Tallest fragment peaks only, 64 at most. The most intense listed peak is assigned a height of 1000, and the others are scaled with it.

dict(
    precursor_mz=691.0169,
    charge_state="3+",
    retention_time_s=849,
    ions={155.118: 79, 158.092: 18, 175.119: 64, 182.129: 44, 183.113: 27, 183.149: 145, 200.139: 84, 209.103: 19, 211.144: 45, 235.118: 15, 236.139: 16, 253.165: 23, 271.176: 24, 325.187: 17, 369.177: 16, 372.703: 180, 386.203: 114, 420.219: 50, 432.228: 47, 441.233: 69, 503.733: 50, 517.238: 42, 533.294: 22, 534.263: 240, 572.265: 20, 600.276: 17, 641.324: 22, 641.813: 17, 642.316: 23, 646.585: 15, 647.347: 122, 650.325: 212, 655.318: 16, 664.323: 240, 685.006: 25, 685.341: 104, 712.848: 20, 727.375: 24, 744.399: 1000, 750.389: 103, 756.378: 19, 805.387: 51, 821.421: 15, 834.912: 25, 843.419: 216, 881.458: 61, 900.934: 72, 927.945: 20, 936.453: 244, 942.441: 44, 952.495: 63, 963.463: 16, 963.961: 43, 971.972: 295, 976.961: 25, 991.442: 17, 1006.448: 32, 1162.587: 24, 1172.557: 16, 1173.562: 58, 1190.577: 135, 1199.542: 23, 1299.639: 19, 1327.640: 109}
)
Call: KAADGEYRDIAHPINSGTR
Probability correct: 99%
Other possibilities: none found
Error: +2.2 ppm; Matched intensity: 86%; Backbone bonds with an ion: 13 of 18; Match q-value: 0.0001; Species: Roseburia intestinalis; Measured neutral mass: 2070.029 Da; Order not shown by the fragments: G5-E6, Y7-D9, S16-T18
Assigned peaks: {"y7+": 744.40, "y18++": 971.97, "y17++": 936.45, "b12++": 664.32, "y5+": 534.26, "y15++": 843.42, "y7++": 372.70, "internal PI-CO": 183.15, "b11+": 1190.58, "y6+": 647.35, "b4+": 386.20, "b12+": 1327.64, "prec-NH3+++": 685.34, "y13++": 750.39, "b2+": 200.14, "y16++": 900.93, "y8++": 441.23, "y1+": 175.12, "y9+": 952.50, "y8+": 881.46, "b11-NH3+": 1173.56, "y4+": 420.22, "b9++": 503.73, "y8-H2O++": 432.23, "internal PI": 211.14, "b2-H2O+": 182.13, "y5-NH3+": 517.24, "b2-NH3+": 183.11, "y15-NH3++": 834.91, "prec-H2O+++": 685.01, "y7-NH3+": 727.38, "b3+": 271.18, "y11-H2O+": 1162.59, "b3-H2O+": 253.17, "y10++": 533.29, "b6+": 572.27, "y17-NH3++": 927.95, "b13++": 712.85, "a12+": 1299.64, "internal AH": 209.10, "y1-NH3+": 158.09, "internal PIN": 325.19, "b12-H2O++": 655.32, "b4-NH3+": 369.18, "y18-NH3++": 963.46, "internal HP": 235.12}

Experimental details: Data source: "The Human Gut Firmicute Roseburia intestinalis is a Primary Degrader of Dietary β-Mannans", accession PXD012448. The specimen is from Roseburia intestinalis L1-82. The sample: strain: L1-82; genome: PRJNA30005; medium: YCFA with 0.5% glucose; time: mid-exponential phase. Cleaved with trypsin. Recorded with HCD fragmentation (instrument: Q Exactive).